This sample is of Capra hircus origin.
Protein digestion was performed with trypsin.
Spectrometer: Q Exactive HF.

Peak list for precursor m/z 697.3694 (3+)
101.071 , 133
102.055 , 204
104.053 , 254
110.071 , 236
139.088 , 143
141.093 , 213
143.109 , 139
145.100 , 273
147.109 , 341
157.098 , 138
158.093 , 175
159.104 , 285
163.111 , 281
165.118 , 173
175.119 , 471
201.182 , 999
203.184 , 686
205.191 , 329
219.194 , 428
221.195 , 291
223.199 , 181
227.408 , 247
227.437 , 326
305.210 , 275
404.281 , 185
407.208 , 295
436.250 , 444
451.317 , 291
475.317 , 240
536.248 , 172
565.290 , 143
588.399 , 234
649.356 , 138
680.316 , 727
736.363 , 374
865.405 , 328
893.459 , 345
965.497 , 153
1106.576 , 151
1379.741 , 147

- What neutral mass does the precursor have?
  Using (m/z − 1.00728) × 3, the mass is 2089.086 Da.

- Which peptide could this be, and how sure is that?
  [iTRAQ8plex]-MEDIK[iTRAQ8plex]ESIETMR
P(correct): 99%

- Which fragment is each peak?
  175.12: y1 +R, 407.21: y3 +TM, 536.25: y4 +E, 736.36: y6 +SI, 865.41: y7 +E, 649.36: y8(2+) +K[iTRAQ8plex], 436.25: b1 +[iTRAQ8plex]-M, 565.29: b2 +E, 680.32: b3 +D, 158.09: y1-17, 102.06: imm E, 104.05: imm M, 305.21: cleaved tag

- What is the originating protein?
  GOLD domain-containing protein (A0A8C2NVZ2), residues 151 to 162; the same sequence is also encoded elsewhere (other genes: 3).

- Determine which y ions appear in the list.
  y1, y3, y4, y6, y7 and y8.